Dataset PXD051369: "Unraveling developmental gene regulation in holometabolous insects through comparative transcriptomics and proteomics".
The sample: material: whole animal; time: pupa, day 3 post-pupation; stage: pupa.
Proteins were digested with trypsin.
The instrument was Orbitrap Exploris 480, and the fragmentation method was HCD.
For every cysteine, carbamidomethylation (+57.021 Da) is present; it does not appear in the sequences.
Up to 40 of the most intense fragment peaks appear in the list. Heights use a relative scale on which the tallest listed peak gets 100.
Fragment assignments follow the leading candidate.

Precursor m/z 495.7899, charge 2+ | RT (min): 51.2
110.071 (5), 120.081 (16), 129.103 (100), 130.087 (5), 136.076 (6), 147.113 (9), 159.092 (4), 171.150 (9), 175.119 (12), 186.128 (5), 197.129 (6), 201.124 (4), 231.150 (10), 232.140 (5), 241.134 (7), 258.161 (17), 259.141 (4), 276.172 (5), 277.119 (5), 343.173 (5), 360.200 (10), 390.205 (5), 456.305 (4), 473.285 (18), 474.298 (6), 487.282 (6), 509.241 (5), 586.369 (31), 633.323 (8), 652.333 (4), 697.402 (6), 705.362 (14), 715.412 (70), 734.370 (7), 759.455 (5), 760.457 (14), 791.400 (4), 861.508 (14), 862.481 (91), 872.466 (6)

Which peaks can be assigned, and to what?
862.481 is y7, 715.412 is y6, 586.369 is y5, 473.285 is y4, 258.161 is b2-H2O, 120.081 is Imm-F, 175.119 is y1, 360.200 is y3, 487.282 is parent-NH3^2, 697.402 is y6-H2O, 276.172 is b2, 277.119 is internal FE, 343.173 is y3-NH3, 390.205 is internal FEL, 232.140 is y2

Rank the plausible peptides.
{"KFELIQGR": "99%"}